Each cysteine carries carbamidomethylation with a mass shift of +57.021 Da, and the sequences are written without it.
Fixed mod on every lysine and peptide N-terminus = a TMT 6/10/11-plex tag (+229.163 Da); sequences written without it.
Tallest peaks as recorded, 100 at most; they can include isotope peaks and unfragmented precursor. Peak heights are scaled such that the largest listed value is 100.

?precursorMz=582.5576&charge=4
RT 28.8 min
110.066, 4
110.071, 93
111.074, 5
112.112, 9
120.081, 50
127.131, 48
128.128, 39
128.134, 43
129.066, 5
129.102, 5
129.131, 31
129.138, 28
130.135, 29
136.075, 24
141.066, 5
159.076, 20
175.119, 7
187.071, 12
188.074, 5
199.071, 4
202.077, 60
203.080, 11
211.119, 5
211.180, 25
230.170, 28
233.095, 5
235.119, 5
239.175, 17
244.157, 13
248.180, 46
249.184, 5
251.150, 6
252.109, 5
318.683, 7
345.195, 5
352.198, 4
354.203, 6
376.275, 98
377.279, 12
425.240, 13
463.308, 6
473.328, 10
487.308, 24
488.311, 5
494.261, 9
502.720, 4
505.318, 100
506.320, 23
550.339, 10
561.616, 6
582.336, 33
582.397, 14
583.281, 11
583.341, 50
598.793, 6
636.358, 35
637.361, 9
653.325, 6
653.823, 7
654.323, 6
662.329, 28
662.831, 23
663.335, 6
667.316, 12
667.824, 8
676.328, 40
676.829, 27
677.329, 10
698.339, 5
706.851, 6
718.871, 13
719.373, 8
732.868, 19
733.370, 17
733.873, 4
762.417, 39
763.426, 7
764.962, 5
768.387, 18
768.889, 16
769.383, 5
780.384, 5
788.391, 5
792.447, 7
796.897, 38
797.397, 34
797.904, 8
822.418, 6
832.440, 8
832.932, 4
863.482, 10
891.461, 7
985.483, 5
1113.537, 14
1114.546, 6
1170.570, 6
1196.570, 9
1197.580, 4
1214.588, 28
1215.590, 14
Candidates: {"DAVSYGYQTHLAGVMEK": 0.99}
Modifications: only the fixed ones
Formula: C98[13C]8H165N23[15N]2O31S
Calculated monoisotopic mass: 2326.2033 Da
Mass error: -0.9 ppm
Intensity explained: 61%
Cleavages seen: 12 of 16
Precursor neutral mass: 2326.201 Da
Stretches of unproven order: A2-G6
Annotated peaks:
* 110.07 = imm H
* 111.07 = imm H isotope
* 127.13 = reporter
* 128.13 = reporter
* 128.13 = reporter
* 129.07 = int(AG)
* 129.13 = reporter
* 129.14 = reporter
* 130.14 = reporter
* 136.08 = imm Y
* 230.17 = cleaved tag
* 244.16 = y2-H2O++
* 251.15 = int(HL)
* 318.68 = y3++
* 345.20 = b1
* 352.20 = int(THL)
* 376.28 = y1
* 377.28 = y1 isotope
* 487.31 = a3
* 488.31 = a3 isotope
* 505.32 = y2
* 506.32 = y2 isotope
* 636.36 = y3
* 637.36 = y3 isotope
* 667.32 = b10-H2O++
* 676.33 = b10++
* 676.83 = b10++ isotope
* 677.33 = b10++ 2nd isotope
* 732.87 = b11++
* 733.37 = b11++ isotope
* 733.87 = b11++ 2nd isotope
* 768.39 = b12++
* 768.89 = b12++ isotope
* 788.39 = b13-NH3++
* 792.45 = y5
* 796.90 = b13++
* 797.40 = b13++ isotope
* 797.90 = b13++ 2nd isotope
* 822.42 = b6
* 863.48 = y6
* 985.48 = b7
* 1113.54 = b8
* 1114.55 = b8 isotope
* 1196.57 = b9-H2O
* 1197.58 = b9-H2O isotope
* 1214.59 = b9
* 1215.59 = b9 isotope

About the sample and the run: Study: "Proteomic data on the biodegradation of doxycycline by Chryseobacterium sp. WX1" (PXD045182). Source organism: Chryseobacterium sp. P567. Sample conditions: strain: WX1; material: cells; time: 24 h; medium: doxycycline degradation medium. The proteins were cleaved with trypsin. These are HCD spectra acquired on Orbitrap Exploris 480.